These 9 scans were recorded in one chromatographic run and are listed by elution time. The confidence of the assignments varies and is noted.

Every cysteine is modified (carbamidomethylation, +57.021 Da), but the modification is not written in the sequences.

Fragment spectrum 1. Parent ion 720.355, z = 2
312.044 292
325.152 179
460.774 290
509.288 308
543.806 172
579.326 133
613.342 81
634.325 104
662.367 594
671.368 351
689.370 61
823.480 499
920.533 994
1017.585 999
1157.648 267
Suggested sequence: SPAS[+79.9663]PPPLGGGAPVR
Posterior probability: 0.90
Backbone bonds with an ion: 4 of 14
Annotation:
613.34: y7
823.48: y9
920.53: y10
460.77: y10 2+
1017.59: y11
543.81: y12-H3PO4 2+
1157.65: y13-H3PO4
579.33: y13-H3PO4 2+
325.15: b4-H3PO4
671.37: precursor-H3PO4 2+

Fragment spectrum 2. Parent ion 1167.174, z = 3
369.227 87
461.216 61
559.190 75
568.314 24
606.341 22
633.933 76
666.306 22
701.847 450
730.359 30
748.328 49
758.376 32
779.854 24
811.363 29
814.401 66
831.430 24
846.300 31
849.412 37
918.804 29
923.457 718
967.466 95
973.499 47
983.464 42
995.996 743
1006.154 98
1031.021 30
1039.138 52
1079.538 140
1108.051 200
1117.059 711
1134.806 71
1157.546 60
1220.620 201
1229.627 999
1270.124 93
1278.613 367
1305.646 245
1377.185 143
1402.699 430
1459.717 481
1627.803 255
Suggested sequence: GT[+79.9663]EPS[+79.9663]PGGTPQPSRPVS[+79.9663]PAGPPEGVPEEAQPPR
Posterior probability: 0.35
Close rivals: GTEPS[+79.9663]PGGT[+79.9663]PQPSRPVS[+79.9663]PAGPPEGVPEEAQPPR 0.30; GT[+79.9663]EPSPGGT[+79.9663]PQPSRPVS[+79.9663]PAGPPEGVPEEAQPPR 0.10; GT[+79.9663]EPS[+79.9663]PGGTPQPS[+79.9663]RPVSPAGPPEGVPEEAQPPR 0.05
Annotation (first sequence):
369.23: y3
568.31: y5
923.46: y8
1079.54: y10
1305.65: y12
1402.70: y13
701.85: y13 2+
1459.72: y14
730.36: y14 2+
1627.80: y16
814.40: y16 2+
1278.61: y24 2+
1117.06: y22-H3PO4 2+
1157.55: y22-NH3 2+
1229.63: y24-H3PO4 2+
1270.12: y24-NH3 2+
846.30: b9-H3PO4

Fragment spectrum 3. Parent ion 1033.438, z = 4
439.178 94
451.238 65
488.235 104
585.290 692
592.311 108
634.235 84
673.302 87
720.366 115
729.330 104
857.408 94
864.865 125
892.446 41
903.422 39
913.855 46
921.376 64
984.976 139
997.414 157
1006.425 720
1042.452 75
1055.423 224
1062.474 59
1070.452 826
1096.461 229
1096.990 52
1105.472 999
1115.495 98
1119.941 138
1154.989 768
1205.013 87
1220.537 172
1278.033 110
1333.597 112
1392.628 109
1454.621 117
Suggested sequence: FSPFLQTAEDNTQDEVAGAPADHHGPS[+79.9663]DEEQGSPPEDK via the M+1 peak
Posterior probability: 0.50
Close rivals: FSPFLQTAEDNTQDEVAGAPADHHGPSDEEQGS[+79.9663]PPEDK via the M+1 peak 0.35
Annotation (first sequence):
488.24: y4
585.29: y5
729.33: y7
857.41: y8
1115.50: y10
592.31: b5
720.37: b6
892.45: b8
1105.47: y22-H3PO4 2+
1154.99: y23-H3PO4 2+
1333.60: b12-H2O
439.18: internal PPED

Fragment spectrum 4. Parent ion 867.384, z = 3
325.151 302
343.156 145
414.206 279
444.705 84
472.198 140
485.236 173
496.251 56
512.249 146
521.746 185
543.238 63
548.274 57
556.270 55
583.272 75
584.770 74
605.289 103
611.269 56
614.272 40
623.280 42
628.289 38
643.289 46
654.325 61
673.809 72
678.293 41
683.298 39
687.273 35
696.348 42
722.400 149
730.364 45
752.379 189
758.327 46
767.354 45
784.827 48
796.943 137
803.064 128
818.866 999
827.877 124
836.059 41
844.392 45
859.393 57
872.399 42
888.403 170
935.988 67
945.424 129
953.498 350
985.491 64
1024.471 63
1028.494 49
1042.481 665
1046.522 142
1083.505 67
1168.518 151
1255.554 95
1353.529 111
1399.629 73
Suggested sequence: MAASAAAASAAAASAASGS[+79.9663]PGPGEGSAGGEK via the M+2 peak
Posterior probability: 0.55
Annotation:
548.27: y6
605.29: y7
888.40: y10
444.71: y10 2+
945.42: y11
1042.48: y12
521.75: y12 2+
1353.53: y15
1024.47: y12-H2O
1168.52: y14-H3PO4
584.77: y14-H3PO4 2+
1255.55: y15-H3PO4
628.29: y15-H3PO4 2+

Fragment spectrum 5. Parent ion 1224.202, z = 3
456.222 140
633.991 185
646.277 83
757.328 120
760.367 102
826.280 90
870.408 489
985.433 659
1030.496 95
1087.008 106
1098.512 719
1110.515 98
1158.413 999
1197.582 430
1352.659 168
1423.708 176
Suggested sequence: GKDETDS[+79.9663]PTVHLGLDSDSES[+79.9663]ELVIDLGEDHSGR via the M+1 peak
Posterior probability: 0.15
Close rivals: GKDETDS[+79.9663]PTVHLGLDSDS[+79.9663]ESELVIDLGEDHSGR via the M+1 peak 0.10; GKDETDS[+79.9663]PTVHLGLDS[+79.9663]DSESELVIDLGEDHSGR via the M+1 peak 0.10; GKDETDS[+79.9663]PT[+79.9663]VHLGLDSDSESELVIDLGEDHSGR via the M+1 peak 0.05
Annotation (first sequence):
456.22: y4
757.33: y7
870.41: y8
985.43: y9
1098.51: y10
1197.58: y11
646.28: b6

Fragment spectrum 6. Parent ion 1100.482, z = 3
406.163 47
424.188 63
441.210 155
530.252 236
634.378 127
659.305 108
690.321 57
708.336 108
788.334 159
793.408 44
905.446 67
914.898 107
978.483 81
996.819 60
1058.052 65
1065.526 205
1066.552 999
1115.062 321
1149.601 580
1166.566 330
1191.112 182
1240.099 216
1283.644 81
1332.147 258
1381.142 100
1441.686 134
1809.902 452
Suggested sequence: GS[+79.9663]VSQPST[+79.9663]PS[+79.9663]PPKPTGIFQTSANSSFEPVK
Posterior probability: 0.50
Close rivals: GSVS[+79.9663]QPST[+79.9663]PS[+79.9663]PPKPTGIFQTSANSSFEPVK 0.30
Annotation (first sequence):
793.41: y7
978.48: y9
1065.53: y10
1166.57: y11
1441.69: y13
1809.90: y17
905.45: y17 2+
1066.55: y20 2+
1381.14: y25 2+
1058.05: y20-NH3 2+
1149.60: y22-H3PO4 2+
1240.10: y23-H3PO4 2+
1332.15: y25-H3PO4 2+
441.21: b5-H3PO4

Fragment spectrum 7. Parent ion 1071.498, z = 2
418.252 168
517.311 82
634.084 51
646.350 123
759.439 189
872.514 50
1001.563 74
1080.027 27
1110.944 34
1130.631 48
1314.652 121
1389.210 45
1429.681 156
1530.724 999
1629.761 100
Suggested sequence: SVDLVTDS[+79.9663]DEEILEVATAR
Posterior probability: 0.90
Backbone bonds with an ion: 5 of 18
Annotation:
517.31: y5
646.35: y6
759.44: y7
872.51: y8
1001.56: y9
1314.65: y12-H3PO4
1429.68: y13-H3PO4
1530.72: y14-H3PO4

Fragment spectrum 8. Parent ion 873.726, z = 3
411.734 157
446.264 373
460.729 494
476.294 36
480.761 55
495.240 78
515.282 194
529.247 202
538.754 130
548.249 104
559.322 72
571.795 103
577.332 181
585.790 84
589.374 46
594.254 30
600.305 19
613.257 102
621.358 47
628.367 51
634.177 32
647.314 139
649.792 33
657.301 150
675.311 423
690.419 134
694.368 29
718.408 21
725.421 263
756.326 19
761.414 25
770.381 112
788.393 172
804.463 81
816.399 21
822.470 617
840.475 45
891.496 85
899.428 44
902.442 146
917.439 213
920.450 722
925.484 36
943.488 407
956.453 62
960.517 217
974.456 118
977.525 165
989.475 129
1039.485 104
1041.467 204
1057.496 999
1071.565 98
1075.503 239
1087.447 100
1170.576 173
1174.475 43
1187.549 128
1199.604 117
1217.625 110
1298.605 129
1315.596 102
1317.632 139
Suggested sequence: TPS[+79.9663]PLVLEGTIEQSS[+79.9663]PPLS[+79.9663]PTTK
Posterior probability: 0.65
Close rivals: T[+79.9663]PSPLVLEGTIEQSS[+79.9663]PPLS[+79.9663]PTTK 0.30
Annotation (first sequence):
446.26: y4
613.26: y5
920.45: y8
460.73: y8 2+
1087.45: y9
1174.48: y10
675.31: b6
788.39: b7
917.44: b8
974.46: b9
1075.50: b10
1317.63: b12
515.28: y5-H3PO4
628.37: y6-H3PO4
725.42: y7-H3PO4
822.47: y8-H3PO4
902.44: y8-H2O
411.73: y8-H3PO4 2+
989.48: y9-H3PO4
495.24: y9-H3PO4 2+
538.75: y10-H3PO4 2+
577.33: b6-H3PO4
657.30: b6-H2O
690.42: b7-H3PO4
770.38: b7-H2O
899.43: b8-H2O
956.45: b9-H2O
977.53: b10-H3PO4
1057.50: b10-H2O
1170.58: b11-H2O
647.31: a6

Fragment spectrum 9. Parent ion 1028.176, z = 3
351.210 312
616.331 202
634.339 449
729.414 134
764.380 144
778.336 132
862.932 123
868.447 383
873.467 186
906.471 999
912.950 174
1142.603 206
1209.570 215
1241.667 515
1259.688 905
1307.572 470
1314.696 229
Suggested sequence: KVDSSVLGSLSSVPLTGFSFS[+79.9663]PGNSSLFGK via the M+1 peak
Posterior probability: 0.55
Annotation:
906.47: y9
1307.57: y12
616.33: b6
729.41: b7
873.47: b9
1259.69: b13
862.93: y17-H3PO4 2+
1142.60: b12-H2O
1241.67: b13-H2O

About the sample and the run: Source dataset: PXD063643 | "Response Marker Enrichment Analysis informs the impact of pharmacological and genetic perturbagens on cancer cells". The sample material stems from Homo sapiens. This study builds and validates an enrichment method, Response Marker Enrichment Analysis, for inferring the effects of drugs on cancer cells from proteomics data. In this phosphoproteomics set, three acute myeloid leukaemia cell lines (P31/FUJ, MV4-11, HL-60) were treated with cytarabine for 2, 6 or 24 hours or left as controls, in triplicate, to build compound activity marker signatures. Sample conditions: strain: MV4-11; material: acute myeloid leukaemia cell line cells; health: acute myeloid leukaemia; treatment: cytarabine; dose: 2 µM; time: 24 h; extract: phosphopeptide enrichment (TiO2). The protease used was trypsin. Run on Q Exactive.